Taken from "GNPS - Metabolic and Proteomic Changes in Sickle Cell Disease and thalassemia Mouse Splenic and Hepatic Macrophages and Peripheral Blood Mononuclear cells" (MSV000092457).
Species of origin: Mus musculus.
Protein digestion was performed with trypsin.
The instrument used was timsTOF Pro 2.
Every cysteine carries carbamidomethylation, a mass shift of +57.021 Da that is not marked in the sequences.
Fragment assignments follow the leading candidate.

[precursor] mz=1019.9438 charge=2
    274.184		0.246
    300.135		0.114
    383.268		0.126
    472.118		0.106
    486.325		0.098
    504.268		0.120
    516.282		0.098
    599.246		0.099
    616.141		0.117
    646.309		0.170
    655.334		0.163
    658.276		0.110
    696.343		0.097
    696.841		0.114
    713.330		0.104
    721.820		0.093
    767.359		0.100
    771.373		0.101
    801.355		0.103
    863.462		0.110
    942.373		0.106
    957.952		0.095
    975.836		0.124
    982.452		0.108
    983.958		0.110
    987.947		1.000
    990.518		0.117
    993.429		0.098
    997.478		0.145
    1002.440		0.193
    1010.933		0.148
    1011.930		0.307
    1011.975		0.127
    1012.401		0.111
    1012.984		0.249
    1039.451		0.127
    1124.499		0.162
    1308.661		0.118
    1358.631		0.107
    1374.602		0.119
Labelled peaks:
274.184: y2 +VR
504.268: y4 +TE
1124.499: y10
1002.440: b10
987.947: precursor-CH4SO^2+
1010.933: precursor-H2O^2+
Putative peptide: AQSSAM[Oxidation]HSVSSM[Oxidation]SPDTEVR (low)